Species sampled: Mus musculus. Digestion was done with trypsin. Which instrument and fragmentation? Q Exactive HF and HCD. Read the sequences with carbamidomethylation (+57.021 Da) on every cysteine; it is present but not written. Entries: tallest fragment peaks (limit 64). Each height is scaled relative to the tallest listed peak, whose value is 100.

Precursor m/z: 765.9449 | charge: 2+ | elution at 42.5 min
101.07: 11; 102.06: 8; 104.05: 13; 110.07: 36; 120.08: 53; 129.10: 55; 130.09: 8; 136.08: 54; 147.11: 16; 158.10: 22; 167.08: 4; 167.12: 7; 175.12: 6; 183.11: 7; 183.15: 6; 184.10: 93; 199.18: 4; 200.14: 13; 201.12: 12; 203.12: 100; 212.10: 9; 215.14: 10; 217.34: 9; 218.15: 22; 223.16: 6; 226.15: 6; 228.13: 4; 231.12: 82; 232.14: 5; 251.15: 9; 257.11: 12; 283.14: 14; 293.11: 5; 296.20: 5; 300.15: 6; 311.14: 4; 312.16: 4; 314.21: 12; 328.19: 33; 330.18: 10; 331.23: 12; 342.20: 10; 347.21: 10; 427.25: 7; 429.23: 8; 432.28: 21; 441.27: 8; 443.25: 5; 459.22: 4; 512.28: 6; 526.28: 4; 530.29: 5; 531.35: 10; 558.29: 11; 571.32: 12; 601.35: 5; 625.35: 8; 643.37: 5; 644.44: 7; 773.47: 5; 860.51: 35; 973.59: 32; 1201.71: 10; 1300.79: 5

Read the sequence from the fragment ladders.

Precursor (2+) at m/z 765.9449: neutral mass 1529.875 Da.

Reading the y ions from the C-terminus, with water plus a proton (19.018) as the start:
y1 147.11: +128.09 = K
y2 218.15: +71.04 = A
y3 331.23: +113.08 = L/I
y4 432.28: +101.05 = T
y5 531.35: +99.07 = V
y6 644.44: +113.09 = L/I
y7 773.47: +129.03 = E
y8 860.51: +87.04 = S
y9 973.59: +113.08 = L/I
y(n) 1201.71: +228.12 = maybe D + L/I, or E + V; order not shown
y(n) 1300.79: +99.08 = V
The last y ion falls 230.09 short of MH+, which corresponds to maybe E + T, or M + V; order not shown

b series, read from the N-terminus, beginning at a proton (1.007):
b2 231.12: +230.11 = maybe M + V; order not shown
b3 330.18: +99.06 = V
b(n) 558.29: +228.11 = maybe D + L/I, or E + V, or M + P; order not shown

What the steps support is [230.11]V[228.11]LSELVTLAK; they leave the rest open. Mass does not tell L from I, so L stands for either.

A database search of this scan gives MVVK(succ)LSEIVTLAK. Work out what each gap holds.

Gap 230.11 -> MV (230.109)
Gap 228.11 -> K(succ) (228.111)
Total: 1529.874 Da calculated, 1529.875 Da from the precursor.

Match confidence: confident
What each peak is:
m/z 147.11: y(1)
m/z 218.15: y(2)
m/z 331.23: y(3)
m/z 432.28: y(4)
m/z 531.35: y(5)
m/z 644.44: y(6)
m/z 773.47: y(7)
m/z 860.51: y(8)
m/z 973.59: y(9)
m/z 1201.71: y(10)
m/z 601.35: y(10)^2
m/z 1300.79: y(11)
m/z 231.12: b(2)
m/z 330.18: b(3)
m/z 558.29: b(4)
m/z 129.10: y(1)-H2O
m/z 130.09: y(1)-NH3
m/z 200.14: y(2)-H2O
m/z 201.12: y(2)-NH3
m/z 314.21: y(3)-NH3
m/z 203.12: a(2)
m/z 215.14: internal-TL
m/z 328.19: internal-VK(succ)
m/z 342.20: internal-K(succ)L
m/z 427.25: internal-VVK(succ)
m/z 429.23: internal-K(succ)LS
m/z 441.27: internal-VK(succ)L
m/z 443.25: internal-LSEI
m/z 102.06: imm(E)
m/z 104.05: imm(M)